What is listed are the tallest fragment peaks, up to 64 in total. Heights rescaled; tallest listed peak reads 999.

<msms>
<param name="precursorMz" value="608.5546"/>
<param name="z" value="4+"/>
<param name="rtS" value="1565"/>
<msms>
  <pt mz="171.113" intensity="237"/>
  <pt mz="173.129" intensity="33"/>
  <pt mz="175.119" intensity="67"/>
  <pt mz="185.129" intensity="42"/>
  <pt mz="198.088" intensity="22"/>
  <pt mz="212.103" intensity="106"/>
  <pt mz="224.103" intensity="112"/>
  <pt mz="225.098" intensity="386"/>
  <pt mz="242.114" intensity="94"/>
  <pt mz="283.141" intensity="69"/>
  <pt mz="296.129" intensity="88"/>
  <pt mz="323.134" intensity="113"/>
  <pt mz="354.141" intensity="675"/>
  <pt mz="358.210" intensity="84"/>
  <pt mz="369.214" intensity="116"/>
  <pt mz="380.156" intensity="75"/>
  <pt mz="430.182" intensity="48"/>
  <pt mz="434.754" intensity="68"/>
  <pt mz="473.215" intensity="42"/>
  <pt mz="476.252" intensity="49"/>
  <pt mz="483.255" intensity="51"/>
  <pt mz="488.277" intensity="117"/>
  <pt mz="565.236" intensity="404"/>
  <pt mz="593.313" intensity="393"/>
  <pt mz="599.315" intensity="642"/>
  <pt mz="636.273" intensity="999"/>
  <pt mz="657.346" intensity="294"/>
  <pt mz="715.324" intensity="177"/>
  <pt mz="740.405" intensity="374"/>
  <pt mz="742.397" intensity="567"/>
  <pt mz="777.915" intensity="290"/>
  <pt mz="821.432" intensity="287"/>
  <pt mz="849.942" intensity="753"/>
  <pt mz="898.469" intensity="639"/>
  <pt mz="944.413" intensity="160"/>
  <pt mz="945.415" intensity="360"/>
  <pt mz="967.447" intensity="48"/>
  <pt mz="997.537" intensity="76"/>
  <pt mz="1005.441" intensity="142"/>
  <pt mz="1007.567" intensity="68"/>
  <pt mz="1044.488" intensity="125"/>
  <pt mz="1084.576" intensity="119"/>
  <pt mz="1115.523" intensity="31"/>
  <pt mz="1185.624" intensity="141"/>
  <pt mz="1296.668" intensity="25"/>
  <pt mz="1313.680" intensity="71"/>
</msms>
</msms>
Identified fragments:
ion	m/z
y4	358.210
y7	740.405
y8(2+)	434.754
y9	997.537
y10	1084.576
y11	1185.624
y11(2+)	593.313
y12	1313.680
y12(2+)	657.346
y14(2+)	742.397
y15(2+)	777.915
y16(2+)	821.432
y17(2+)	849.942
y18(2+)	898.469
y18(3+)	599.315
b2	225.098
b3	354.141
b5	565.236
b6	636.273
b11	1005.441
internal GI	171.113
internal PN	212.103
internal PGS-18	224.103
internal PGS	242.114
internal PNA	283.141
internal PGSAGI	483.255
Candidates:
#1 SHEPNAPGSAGIQTSEKPREGPGK [99%]
Calculated monoisotopic mass: 2430.1888 Da; Mass error: +0.2 ppm; Share of listed intensity explained: 82%; Cleavages seen: 16 of 23; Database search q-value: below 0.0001; Species: Mus musculus; Neutral mass: 2430.189 Da

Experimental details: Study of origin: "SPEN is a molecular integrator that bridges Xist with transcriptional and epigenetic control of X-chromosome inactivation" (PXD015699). The sample material stems from Mus musculus. The peptides result from digestion with trypsin. Spectra were acquired by HCD fragmentation; the instrument was Q Exactive HF-X.